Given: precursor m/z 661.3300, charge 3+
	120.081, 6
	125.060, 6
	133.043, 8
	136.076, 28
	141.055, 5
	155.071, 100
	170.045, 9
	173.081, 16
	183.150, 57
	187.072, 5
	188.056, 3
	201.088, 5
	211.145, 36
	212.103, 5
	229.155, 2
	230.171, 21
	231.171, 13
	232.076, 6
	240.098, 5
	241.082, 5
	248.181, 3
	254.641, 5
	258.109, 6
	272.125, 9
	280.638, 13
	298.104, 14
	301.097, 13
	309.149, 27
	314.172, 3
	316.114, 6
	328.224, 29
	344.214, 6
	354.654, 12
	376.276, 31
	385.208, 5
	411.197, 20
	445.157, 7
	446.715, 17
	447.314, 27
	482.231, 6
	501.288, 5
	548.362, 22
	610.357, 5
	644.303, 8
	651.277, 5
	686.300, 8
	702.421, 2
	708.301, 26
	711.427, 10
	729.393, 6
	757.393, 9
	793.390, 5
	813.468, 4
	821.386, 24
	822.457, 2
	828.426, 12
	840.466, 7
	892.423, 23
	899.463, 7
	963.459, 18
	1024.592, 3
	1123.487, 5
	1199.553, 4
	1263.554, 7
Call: (tmt)-NM(ox)C(cam)GLAAC(cam)ASYPIPLV
Estimated confidence: 0.99
Modified residues: a TMT 6/10/11-plex tag on the N-terminus, oxidation on M2, carbamidomethylation on C3 and carbamidomethylation on C8; Formula: C83[13C]4H141N20[15N]O25S3; Theoretical neutral mass: 1980.9674 Da; Error: +0.4 ppm; Matched intensity: 31%; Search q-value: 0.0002; Source protein: Pro-cathepsin H (CTSH, P09668); Taxon: Homo sapiens; Observed mass: 1980.968 Da
Peak identities: imm. C(cam) (133.043), imm. Y (136.076), tag ion (230.171), y2+ (231.171), y3+ (328.224), b1+ (344.214), b4-CH4SO+ (644.303), b3+ (651.277), b4+ (708.301), b5-CH4SO+ (757.393), a5+ (793.390), b5+ (821.386), b6-CH4SO+ (828.426), b6+ (892.423), b7-CH4SO+ (899.463), b7+ (963.459), b8+ (1123.487), b10-H2O+ (1263.554)

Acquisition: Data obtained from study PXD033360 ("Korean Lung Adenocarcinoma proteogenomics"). Origin (species): Homo sapiens. Recorded for this sample: material: lung tissue; clinical group: never-smoker lung adenocarcinoma without EGFR or ALK alteration; extract: tryptic peptides, high-pH reversed-phase fraction, global proteome; fraction: 10. The proteins had been digested by trypsin. Note that the data were acquired on Q Exactive with HCD fragmentation.